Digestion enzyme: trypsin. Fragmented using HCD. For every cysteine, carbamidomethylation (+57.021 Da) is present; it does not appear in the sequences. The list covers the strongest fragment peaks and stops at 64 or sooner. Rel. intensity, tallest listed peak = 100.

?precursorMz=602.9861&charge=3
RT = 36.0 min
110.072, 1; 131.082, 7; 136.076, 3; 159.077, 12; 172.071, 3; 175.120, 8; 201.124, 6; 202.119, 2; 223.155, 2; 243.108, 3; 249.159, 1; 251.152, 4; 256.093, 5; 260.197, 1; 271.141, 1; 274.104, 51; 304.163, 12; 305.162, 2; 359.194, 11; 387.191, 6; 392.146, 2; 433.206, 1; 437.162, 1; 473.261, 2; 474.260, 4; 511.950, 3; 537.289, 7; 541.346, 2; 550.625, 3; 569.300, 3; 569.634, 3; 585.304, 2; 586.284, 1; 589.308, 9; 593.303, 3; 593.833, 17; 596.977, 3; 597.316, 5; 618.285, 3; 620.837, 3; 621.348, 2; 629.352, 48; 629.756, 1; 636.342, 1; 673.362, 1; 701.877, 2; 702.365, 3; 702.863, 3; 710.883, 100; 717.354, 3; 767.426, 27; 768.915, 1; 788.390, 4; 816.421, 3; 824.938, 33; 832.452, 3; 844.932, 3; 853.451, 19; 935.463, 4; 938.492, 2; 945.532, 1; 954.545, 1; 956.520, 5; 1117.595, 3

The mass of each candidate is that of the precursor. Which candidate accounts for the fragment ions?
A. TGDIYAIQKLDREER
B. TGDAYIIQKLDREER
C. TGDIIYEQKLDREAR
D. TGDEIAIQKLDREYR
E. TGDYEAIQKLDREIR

A

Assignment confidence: 0.99
Peak assignments:
- a(2), 131.08
- Y immonium, 136.08
- b(2), 159.08
- y(1), 175.12
- b(3)-H2O, 256.09
- b(3), 274.10
- y(2), 304.16
- a(4), 359.19
- b(4), 387.19
- y(3), 433.21
- y(7)(2+), 473.26
- y(12)(3+), 511.95
- y(8)(2+), 537.29
- y(14)(3+), 569.30
- y(14)(3+) 13C, 569.63
- y(4), 589.31
- y(9)(2+), 593.83
- precursor-H2O(3+), 596.98
- precursor-NH3(3+), 597.32
- y(10)-NH3(2+), 620.84
- y(10)(2+), 629.35
- y(11)-H2O(2+), 701.88
- y(11)-NH3(2+), 702.37
- y(11)-NH3(2+) 13C, 702.86
- y(11)(2+), 710.88
- y(12)(2+), 767.43
- y(13)-NH3(2+), 816.42
- y(13)(2+), 824.94
- y(14)-NH3(2+), 844.93
- y(14)(2+), 853.45